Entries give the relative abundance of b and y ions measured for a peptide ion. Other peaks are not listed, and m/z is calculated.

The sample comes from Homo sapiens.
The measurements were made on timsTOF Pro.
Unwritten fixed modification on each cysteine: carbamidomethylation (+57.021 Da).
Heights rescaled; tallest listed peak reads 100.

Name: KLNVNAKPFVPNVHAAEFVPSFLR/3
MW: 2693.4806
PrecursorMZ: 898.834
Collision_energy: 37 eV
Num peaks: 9
619.36 89 y5
637.34 100 y11^2
718.42 70 y6
779.95 67 b14^2
865.49 18 y7
994.54 33 y8
1065.57 39 y9
1120.60 83 y20^2
1136.61 53 y10

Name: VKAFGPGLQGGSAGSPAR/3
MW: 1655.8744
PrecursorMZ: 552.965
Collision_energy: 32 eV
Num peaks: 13
343.21 80 y3
430.24 62 y4
446.28 37 b4
487.26 51 y5
558.30 48 y6
577.80 70 y13^2
645.33 39 y7
657.37 70 b7
702.35 100 y8
759.37 71 y9
770.46 63 b8
887.43 61 y10
1211.61 16 y14

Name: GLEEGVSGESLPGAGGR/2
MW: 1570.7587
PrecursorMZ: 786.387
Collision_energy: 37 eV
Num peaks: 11
300.16 63 b3
429.20 96 b4
486.22 100 b5
514.27 72 y6
585.29 30 b6
714.39 74 y8
858.38 79 b9
900.45 54 y10
987.49 95 y11
1058.50 44 b11
1086.55 48 y12

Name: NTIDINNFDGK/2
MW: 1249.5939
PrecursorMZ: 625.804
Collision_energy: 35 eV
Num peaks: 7
329.18 10 b3
444.21 63 b4
466.23 54 y4
694.32 23 y6
807.40 100 y7
922.43 69 y8
1035.51 93 y9

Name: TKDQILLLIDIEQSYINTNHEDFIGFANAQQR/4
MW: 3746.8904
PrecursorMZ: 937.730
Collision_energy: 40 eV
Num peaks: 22
473.24 46 b4
519.83 100 b9^2
586.32 51 b5
616.32 59 y5
687.35 54 y6
698.41 55 b12^2
699.40 43 b6
812.49 49 b7
834.42 39 y7
874.41 45 y15^2
891.44 30 y8
925.57 43 b8
987.97 39 y17^2
1038.66 43 b9
1069.51 64 y18^2
1113.02 44 y19^2
1151.60 40 y10
1153.68 30 b10
1177.05 81 y20^2
1241.57 49 y21^2
1355.63 92 y23^2
1372.69 42 b23^2

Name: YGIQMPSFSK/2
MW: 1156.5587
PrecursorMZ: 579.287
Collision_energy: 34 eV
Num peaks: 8
381.21 34 y3
462.23 53 b4
565.30 56 y5
593.28 48 b5
696.34 33 y6
824.40 48 y7
937.48 39 y8
994.50 100 y9

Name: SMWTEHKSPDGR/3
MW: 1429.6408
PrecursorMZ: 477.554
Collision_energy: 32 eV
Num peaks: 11
219.08 60 b2
232.14 57 y2
398.71 73 y7^2
405.16 36 b3
444.22 65 y4
531.25 96 y5
606.79 71 y10^2
659.35 79 y6
796.41 100 y7
925.45 26 y8
1026.50 55 y9

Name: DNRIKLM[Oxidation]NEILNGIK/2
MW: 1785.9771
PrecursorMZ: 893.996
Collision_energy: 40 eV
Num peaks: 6
431.26 83 y4
544.35 70 y5
657.43 45 y6
887.48 100 b7
1288.73 64 y11
1401.81 48 y12

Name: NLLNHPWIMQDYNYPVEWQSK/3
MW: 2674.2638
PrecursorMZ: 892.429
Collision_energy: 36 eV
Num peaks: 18
362.20 69 y3
437.23 96 y7^2
438.23 85 b7^2
548.28 47 y4
624.32 47 b10^2
677.33 53 y5
681.83 56 b11^2
763.37 61 b12^2
776.39 43 y6
820.39 7 b13^2
873.45 100 y7
875.45 15 b7
901.92 45 b14^2
988.54 34 b8
1036.51 45 y8
1119.58 77 b9
1281.12 47 y20^2
1362.66 25 b11

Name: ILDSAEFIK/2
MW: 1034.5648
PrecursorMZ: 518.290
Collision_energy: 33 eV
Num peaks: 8
342.20 69 b3
407.27 100 y3
429.23 47 b4
536.31 45 y4
607.34 50 y5
694.38 38 y6
809.40 62 y7
922.49 79 y8

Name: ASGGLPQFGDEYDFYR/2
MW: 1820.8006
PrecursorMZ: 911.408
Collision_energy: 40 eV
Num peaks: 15
273.12 84 b4
338.18 60 y2
386.20 41 b5
485.25 100 y3
600.28 33 y4
611.31 55 b7
758.38 79 b8
763.34 29 y5
892.38 44 y6
930.43 51 b10
1007.41 16 y7
1064.43 61 y8
1211.50 20 y9
1339.56 6 y10
1436.61 49 y11

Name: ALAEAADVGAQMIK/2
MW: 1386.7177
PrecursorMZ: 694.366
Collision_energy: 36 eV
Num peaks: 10
456.25 91 b5
642.31 99 b7
647.35 82 y6
741.38 73 b8
746.42 100 y7
861.45 70 y8
932.49 96 y9
1003.52 100 y10
1132.57 55 y11
1203.60 79 y12

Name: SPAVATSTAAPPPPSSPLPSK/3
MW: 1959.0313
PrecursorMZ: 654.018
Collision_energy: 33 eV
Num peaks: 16
331.20 47 y3
426.23 87 b5
503.78 73 y10^2
527.28 52 b6
541.33 55 y5
552.31 50 y11^2
614.31 53 b7
628.37 100 y6
715.40 54 y7
717.39 29 y15^2
786.40 65 b9
812.45 39 y8
909.50 43 y9
954.49 82 b11
1006.56 28 y10
1103.61 35 y11

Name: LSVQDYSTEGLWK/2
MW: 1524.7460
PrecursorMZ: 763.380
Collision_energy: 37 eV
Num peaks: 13
428.25 82 b4
446.28 79 y3
503.30 70 y4
543.28 65 b5
632.34 60 y5
706.34 100 b6
733.39 89 y6
793.37 60 b7
820.42 43 y7
983.48 52 y8
1080.48 75 b10
1098.51 74 y9
1226.57 62 y10